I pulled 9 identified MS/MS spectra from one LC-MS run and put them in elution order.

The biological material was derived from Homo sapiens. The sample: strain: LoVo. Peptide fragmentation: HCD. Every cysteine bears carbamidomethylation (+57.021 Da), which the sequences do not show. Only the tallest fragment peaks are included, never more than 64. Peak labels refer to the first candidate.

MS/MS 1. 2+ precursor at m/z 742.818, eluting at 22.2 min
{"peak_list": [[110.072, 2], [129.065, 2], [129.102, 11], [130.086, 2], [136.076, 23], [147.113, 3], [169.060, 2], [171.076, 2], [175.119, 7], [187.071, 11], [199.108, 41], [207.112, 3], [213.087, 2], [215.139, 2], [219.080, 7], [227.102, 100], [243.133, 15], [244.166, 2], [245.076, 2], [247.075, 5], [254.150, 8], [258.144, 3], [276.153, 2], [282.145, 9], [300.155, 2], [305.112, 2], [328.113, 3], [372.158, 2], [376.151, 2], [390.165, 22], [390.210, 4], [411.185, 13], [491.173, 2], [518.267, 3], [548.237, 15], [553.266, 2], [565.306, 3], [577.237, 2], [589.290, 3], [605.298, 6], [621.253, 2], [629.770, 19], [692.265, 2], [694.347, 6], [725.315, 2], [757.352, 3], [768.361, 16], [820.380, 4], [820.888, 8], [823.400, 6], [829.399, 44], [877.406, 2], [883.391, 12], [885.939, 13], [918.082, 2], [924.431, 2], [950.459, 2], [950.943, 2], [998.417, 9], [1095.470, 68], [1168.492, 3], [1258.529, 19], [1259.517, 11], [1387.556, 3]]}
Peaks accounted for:
ion	m/z
y1+ +R	175.119
y4+ +GGT	390.210
y5+ +Q	518.267
y6+ +S	605.298
y7+ +Y	768.361
y8+ +D	883.391
y9+ +D	998.417
y10+ +P	1095.470
y10++	548.237
y11+ +Y	1258.529
y11++	629.770
b2+ +PE	227.102
b3+ +Y	390.165
y11-NH3++	621.253
b3-H2O+	372.158
a2+	199.108
internal PD	213.087
internal PDD	328.113
internal YPD	376.151
internal YPDD	491.173
Imm-Y	136.076
Candidate: PEYPDDYSQGGTR, confident
Monoisotopic mass: 1483.6216 Da | Bond coverage: 9 of 12

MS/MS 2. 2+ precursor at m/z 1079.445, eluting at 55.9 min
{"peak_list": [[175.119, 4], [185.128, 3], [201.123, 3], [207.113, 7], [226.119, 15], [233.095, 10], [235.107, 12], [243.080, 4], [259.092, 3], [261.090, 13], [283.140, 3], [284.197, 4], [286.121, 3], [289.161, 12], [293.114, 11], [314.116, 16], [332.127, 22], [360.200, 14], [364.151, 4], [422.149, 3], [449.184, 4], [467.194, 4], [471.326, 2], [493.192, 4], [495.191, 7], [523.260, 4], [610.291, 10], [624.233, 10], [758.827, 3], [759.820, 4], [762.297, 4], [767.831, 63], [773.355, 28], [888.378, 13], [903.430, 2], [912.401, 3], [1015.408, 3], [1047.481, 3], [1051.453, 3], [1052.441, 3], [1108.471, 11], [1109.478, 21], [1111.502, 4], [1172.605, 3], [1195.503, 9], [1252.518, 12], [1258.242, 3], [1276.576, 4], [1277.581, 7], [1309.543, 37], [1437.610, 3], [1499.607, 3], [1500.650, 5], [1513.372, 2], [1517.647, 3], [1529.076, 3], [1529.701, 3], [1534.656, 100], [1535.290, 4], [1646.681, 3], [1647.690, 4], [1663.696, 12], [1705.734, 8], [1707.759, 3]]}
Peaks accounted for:
ion	m/z
y1+ +R	175.119
y3+ +GG	289.161
y4+ +A	360.200
y5+ +Y	523.260
y6+ +S	610.291
y7+ +Y	773.355
y8+ +D	888.378
y9+ +Y	1051.453
y10+ +G	1108.471
y11+ +S	1195.503
y12+ +G	1252.518
y13+ +G	1309.543
y14+ +Q	1437.610
y15+ +P	1534.656
y15++	767.831
y16+ +E	1663.696
b2+ +Q(+0.98)M	261.090
b3+ +A	332.127
b4+ +Y	495.191
b5+ +E	624.233
y15-NH3+	1517.647
y15-H2O++	758.827
y16-NH3+	1646.681
b2-H2O+	243.080
b3-H2O+	314.116
a2+	233.095
a4+	467.194
internal AY-CO	207.113
internal PQ	226.119
internal AY	235.107
internal PQG	283.140
internal YE	293.114
internal AYE	364.151
y16-NH3+ isotope	1647.690
Candidate: Q(+0.98)MAYEPQGGSGYDYSYAGGR, confident
Monoisotopic mass: 2156.8745 Da | Bond coverage: 17 of 19

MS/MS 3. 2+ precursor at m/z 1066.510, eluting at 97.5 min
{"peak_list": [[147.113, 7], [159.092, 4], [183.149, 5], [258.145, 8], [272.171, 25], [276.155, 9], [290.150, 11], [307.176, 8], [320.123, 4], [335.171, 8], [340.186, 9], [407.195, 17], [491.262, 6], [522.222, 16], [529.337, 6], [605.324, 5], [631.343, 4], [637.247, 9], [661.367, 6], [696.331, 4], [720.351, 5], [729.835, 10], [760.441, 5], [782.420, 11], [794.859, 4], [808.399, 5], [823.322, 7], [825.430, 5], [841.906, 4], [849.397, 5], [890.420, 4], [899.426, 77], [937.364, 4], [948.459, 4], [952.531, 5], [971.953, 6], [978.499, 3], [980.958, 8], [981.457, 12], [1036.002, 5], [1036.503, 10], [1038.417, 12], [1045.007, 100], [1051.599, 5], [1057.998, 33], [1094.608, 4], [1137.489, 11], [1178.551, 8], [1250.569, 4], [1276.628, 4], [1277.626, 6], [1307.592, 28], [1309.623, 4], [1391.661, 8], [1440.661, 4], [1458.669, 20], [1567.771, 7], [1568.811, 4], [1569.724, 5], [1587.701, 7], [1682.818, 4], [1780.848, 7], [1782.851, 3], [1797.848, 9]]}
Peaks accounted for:
ion	m/z
y1+ +K	147.113
y2+ +E	276.155
y3+ +M	407.195
y4+ +D	522.222
y5+ +D	637.247
y6+ +W	823.322
y7+ +N	937.364
y8+ +T	1038.417
y12+	1458.669
y12++	729.835
y13+ +E	1587.701
y15+ +PI	1797.848
y15++	899.426
y16++ +Y	980.958
b2+ +(+43.01)-KY	335.171
b8++	491.262
b9+ +I	1094.608
y2-H2O+	258.145
y12-H2O+	1440.661
y15-H2O++	890.420
y16-H2O++	971.953
a2+	307.176
precursor-NH3++	1057.998
internal PIE	340.186
Imm-W	159.092
y16++ isotope	981.457
Candidate: (+43.01)-KYPIEHGIITNWDDMEK, confident
Monoisotopic mass: 2131.0044 Da | Bond coverage: 13 of 16

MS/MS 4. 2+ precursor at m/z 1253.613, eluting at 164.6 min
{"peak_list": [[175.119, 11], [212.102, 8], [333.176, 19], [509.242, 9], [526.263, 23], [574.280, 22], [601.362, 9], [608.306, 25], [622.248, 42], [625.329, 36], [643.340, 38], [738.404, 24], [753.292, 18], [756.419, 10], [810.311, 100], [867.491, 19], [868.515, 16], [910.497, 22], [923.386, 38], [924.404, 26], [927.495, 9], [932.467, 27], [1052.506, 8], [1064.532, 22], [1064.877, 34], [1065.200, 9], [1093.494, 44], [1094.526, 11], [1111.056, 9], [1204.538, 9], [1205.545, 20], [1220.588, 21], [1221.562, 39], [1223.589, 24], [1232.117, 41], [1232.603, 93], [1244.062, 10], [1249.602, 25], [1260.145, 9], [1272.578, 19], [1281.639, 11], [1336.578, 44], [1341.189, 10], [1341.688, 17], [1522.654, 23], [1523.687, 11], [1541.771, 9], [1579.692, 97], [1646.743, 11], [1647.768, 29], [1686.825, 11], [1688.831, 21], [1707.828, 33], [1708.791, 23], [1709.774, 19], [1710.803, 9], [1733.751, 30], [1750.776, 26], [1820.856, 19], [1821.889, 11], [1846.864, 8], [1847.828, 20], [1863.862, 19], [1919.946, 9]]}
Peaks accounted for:
ion	m/z
y3+ +GEK	333.176
y5+ +CE	622.248
y6+ +M	753.292
y7+ +G	810.311
y8+ +L	923.386
y10+ +GL	1093.494
y11+ +Q	1221.562
y12+ +D	1336.578
y13+ +W	1522.654
y14+ +G	1579.692
y15+ +K(+43.01)	1750.776
y16+ +I	1863.862
b7+	643.340
b8+ +I	756.419
y11-NH3+	1204.538
y15-NH3+	1733.751
y16-NH3+	1846.864
b6-H2O+	526.263
b7-H2O+	625.329
b8-H2O+	738.404
b9-NH3+	910.497
Candidate: SLGTGQVIK(+43.01)GWDQGLLGMCEGEK, confident
Monoisotopic mass: 2505.1992 Da | Bond coverage: 12 of 22

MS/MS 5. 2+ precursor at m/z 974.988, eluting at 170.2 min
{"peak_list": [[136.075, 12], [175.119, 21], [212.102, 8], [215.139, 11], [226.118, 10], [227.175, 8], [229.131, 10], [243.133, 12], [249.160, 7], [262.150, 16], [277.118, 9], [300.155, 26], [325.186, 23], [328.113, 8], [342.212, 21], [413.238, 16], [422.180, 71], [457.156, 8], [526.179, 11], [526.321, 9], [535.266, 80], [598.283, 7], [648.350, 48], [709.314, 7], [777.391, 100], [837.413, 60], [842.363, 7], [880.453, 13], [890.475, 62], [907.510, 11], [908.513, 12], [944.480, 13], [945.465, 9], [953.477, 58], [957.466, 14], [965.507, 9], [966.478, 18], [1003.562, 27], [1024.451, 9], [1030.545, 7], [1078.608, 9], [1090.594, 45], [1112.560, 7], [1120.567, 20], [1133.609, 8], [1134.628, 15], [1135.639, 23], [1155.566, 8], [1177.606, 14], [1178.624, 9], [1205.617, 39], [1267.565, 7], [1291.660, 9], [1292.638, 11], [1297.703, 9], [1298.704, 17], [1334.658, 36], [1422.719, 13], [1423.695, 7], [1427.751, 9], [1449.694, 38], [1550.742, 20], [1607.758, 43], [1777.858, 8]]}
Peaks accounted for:
ion	m/z
y1+ +R	175.119
y2+ +S	262.150
y3+ +C	422.180
y4+ +I	535.266
y5+ +I	648.350
y6+ +E	777.391
y7+ +I	890.475
y8+ +L	1003.562
y9+ +S	1090.594
y10+ +D	1205.617
y11+ +E	1334.658
y12+ +D	1449.694
y13+ +T	1550.742
y14+ +G	1607.758
y16+ +GL	1777.858
b2+ +(+43.01)-KG	229.131
b3+ +L	342.212
b2-NH3+	212.102
b3-NH3+	325.186
b6-NH3+	598.283
b8-NH3+	842.363
b11-NH3+	1155.566
precursor-NH3++	966.478
internal IE-CO	215.139
internal LI	227.175
internal IE	243.133
Candidate: (+43.01)-KGLGTDEDSLIEIICSR, confident
Monoisotopic mass: 1947.9572 Da | Bond coverage: 16 of 16

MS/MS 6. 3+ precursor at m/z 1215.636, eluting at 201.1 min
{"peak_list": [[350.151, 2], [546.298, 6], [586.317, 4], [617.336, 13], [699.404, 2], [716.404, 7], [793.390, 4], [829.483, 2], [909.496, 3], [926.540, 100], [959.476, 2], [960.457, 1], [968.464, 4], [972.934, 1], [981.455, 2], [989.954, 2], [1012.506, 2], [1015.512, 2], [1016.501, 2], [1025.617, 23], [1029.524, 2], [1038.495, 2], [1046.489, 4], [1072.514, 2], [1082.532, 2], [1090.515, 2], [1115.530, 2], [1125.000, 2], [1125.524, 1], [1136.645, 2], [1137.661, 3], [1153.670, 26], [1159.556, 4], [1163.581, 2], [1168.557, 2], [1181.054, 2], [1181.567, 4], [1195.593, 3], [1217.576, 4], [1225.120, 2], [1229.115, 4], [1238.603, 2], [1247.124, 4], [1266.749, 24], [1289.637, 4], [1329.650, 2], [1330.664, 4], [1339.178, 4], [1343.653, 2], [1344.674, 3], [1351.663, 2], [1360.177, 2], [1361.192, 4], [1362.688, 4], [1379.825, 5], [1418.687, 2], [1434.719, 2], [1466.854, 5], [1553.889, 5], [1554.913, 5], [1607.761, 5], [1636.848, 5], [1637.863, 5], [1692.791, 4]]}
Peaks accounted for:
ion	m/z
y5+	546.298
y6+ +A	617.336
y7+ +V	716.404
y8+ +L	829.483
y9+ +P	926.540
y10+ +V	1025.617
y11+ +Q	1153.670
y12+ +L	1266.749
y13+ +L	1379.825
y14+ +S	1466.854
y15+ +S	1553.889
y31++	1636.848
b13+	1362.688
b18++	989.954
b19++ +L	1046.489
b25++	1360.177
y11-NH3+	1136.645
b18-NH3++	981.455
b21-NH3++	1125.000
b22-H2O++	1181.054
b22-NH3++	1181.567
b25-NH3++	1351.663
Candidate: (+43.01)-SNQGGLVHPKTSIEDQDELSSLLQVPLVAGTVNR, probable
Monoisotopic mass: 3643.8806 Da | Bond coverage: 14 of 33

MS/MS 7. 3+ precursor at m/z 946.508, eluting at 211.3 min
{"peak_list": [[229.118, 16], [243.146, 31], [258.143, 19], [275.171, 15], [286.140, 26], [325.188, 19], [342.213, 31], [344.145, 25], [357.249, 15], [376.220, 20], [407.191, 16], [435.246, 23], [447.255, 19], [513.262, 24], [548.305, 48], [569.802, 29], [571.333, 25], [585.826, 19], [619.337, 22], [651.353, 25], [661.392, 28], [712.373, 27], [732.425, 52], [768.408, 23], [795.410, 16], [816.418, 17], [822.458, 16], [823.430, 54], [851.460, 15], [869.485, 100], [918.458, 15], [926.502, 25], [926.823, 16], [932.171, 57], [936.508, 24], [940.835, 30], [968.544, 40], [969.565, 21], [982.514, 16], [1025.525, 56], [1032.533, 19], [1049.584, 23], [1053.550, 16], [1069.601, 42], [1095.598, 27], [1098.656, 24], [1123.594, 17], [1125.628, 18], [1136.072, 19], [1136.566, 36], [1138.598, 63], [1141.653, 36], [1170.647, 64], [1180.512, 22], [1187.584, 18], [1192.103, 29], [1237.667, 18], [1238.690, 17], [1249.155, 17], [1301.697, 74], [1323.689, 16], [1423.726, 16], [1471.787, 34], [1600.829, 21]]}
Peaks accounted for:
ion	m/z
y2+ +QK	275.171
y3+ +T	376.220
y4+ +A	447.255
y5+ +T	548.305
y6+ +I	661.392
y7+ +A	732.425
y8+ +H	869.485
y8++	435.246
y9+ +V	968.544
y10+ +T	1069.601
y11+ +T	1170.647
y11++	585.826
y12+ +M	1301.697
y12++	651.353
y14+ +GL	1471.787
y15+ +E	1600.829
y21++	1123.594
y22++ +H	1192.103
b2+ +(+43.01)-AK	243.146
b3+ +V	342.213
b9+	1025.525
b9++	513.262
b10+ +I	1138.598
b10++	569.802
b11+ +V	1237.667
b11++	619.337
b13+ +EG	1423.726
b13++	712.373
b19++	1053.550
y2-NH3+	258.143
y8-H2O+	851.460
y18-H2O++	926.502
b3-NH3+	325.188
precursor-NH3+++	940.835
internal VE	229.118
internal VEG	286.140
Candidate: (+43.01)-AKVIHDNFGIVEGLMTTVHAITATQK, confident
Monoisotopic mass: 2836.4905 Da | Bond coverage: 20 of 25

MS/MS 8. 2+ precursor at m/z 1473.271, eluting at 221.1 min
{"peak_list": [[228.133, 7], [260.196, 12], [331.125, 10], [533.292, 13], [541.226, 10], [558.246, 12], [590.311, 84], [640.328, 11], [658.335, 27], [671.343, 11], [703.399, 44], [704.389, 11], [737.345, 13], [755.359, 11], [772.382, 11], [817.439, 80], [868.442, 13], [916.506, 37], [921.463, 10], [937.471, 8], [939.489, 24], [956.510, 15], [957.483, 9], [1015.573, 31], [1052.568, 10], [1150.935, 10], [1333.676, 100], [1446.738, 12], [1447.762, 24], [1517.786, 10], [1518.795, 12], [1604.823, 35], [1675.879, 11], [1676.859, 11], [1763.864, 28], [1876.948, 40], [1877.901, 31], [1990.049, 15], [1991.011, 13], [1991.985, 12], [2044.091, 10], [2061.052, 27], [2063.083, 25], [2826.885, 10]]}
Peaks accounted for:
ion	m/z
y2+ +LK	260.196
y5+ +ASD	533.292
y6+ +G	590.311
y7+ +I	703.399
y8+ +N	817.439
y9+ +V	916.506
y10+ +V	1015.573
y13+ +GCT	1333.676
y14+ +I	1446.738
y15+ +A	1517.786
y16+ +S	1604.823
y17+ +A	1675.879
y19+ +NS	1876.948
y20+ +L	1990.049
y21+ +A	2061.052
b6+	658.335
b7+ +N	772.382
b9+ +LA	956.510
b6-H2O+	640.328
b7-NH3+	755.359
b8-NH3+	868.442
b9-NH3+	939.489
b10-NH3+	1052.568
internal NL	228.133
internal SEN	331.125
y15+ isotope	1518.795
Candidate: TISENLNLALNSASAIGCTVVNIGASDLK, confident
Monoisotopic mass: 2944.5176 Da | Bond coverage: 17 of 28

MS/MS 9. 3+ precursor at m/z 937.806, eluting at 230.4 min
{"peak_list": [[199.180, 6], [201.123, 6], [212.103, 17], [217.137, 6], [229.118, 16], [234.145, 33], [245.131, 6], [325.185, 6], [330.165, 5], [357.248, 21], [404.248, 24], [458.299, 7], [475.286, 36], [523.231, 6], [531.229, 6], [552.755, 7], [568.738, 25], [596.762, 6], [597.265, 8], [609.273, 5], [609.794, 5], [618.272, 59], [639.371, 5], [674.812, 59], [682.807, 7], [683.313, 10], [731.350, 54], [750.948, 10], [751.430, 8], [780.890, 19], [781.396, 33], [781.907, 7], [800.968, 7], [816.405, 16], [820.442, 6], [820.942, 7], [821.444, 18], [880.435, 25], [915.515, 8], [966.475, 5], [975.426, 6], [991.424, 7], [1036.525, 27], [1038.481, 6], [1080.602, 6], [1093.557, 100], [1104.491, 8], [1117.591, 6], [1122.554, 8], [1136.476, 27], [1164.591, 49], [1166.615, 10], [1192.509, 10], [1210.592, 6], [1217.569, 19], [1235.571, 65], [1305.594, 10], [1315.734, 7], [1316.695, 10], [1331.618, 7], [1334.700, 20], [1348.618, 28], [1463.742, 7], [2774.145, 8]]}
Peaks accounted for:
ion	m/z
y2+ +SK	234.145
y4+ +GI	404.248
y5+ +A	475.286
y8+ +EFE	880.435
y10+ +VG	1036.525
y11+ +G	1093.557
y12+ +A	1164.591
y14+ +VA	1334.700
y13-NH3++	609.794
y14-H2O+	1316.695
Candidate: M(+15.99)ITGTSQADCAVLIVAAGVGEFEAGISK, probable
Monoisotopic mass: 2810.3830 Da | Bond coverage: 8 of 27